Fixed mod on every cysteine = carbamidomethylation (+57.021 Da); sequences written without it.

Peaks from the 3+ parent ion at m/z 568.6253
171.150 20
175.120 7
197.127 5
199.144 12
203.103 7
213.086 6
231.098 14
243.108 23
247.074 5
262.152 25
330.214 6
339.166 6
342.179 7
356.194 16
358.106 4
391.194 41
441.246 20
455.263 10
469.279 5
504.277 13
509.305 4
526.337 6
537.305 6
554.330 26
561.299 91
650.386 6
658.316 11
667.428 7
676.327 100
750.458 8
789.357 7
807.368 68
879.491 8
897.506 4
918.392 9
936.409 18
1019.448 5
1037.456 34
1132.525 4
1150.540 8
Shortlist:
- VVNQLLTEMDGIESR (confident, 99%)
PTMs: none
Formula: C71H122N20O26S
Precursor mass error: -1.1 ppm
Bonds covered: 12 of 14
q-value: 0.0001
Order taken from the database: N3-Q4
Ions assigned:
y1: 175.120
y2: 262.152
y3: 391.194
y4: 504.277
y5: 561.299
y6: 676.327
y7: 807.368
y8: 936.409
y9: 1037.456
y10: 1150.540
b2: 199.144
b4: 441.246
b5: 554.330
b8: 897.506
y6-H2O: 658.316
y7-H2O: 789.357
y8-H2O: 918.392
y9-H2O: 1019.448
y10-H2O: 1132.525
b5-NH3: 537.305
b6-NH3: 650.386
b7-H2O: 750.458
b8-H2O: 879.491
a2: 171.150
a5: 526.337
int TE-CO: 203.103
int TE-H2O: 213.086
int TE: 231.098
int NQ: 243.108
int MD: 247.074
int VNQ: 342.179
int NQL: 356.194
int VNQL: 455.263
int NQLL: 469.279

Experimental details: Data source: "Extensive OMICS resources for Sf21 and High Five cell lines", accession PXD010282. The study covers Spodoptera frugiperda and Trichoplusia ni. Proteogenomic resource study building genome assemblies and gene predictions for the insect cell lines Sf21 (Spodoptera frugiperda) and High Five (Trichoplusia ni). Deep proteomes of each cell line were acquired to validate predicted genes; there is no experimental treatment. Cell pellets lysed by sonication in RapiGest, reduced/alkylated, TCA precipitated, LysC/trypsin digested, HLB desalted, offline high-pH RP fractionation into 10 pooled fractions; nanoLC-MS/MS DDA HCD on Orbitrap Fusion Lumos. The sample: strain: High Five; material: cells; extract: tryptic peptides, high pH reversed-phase prefractionated; method: MaxQuant Andromeda peak list, HCD FTMS. The protein sample was treated with trypsin for digestion. Charge deconvolution was applied to those fragments whose charge was readable.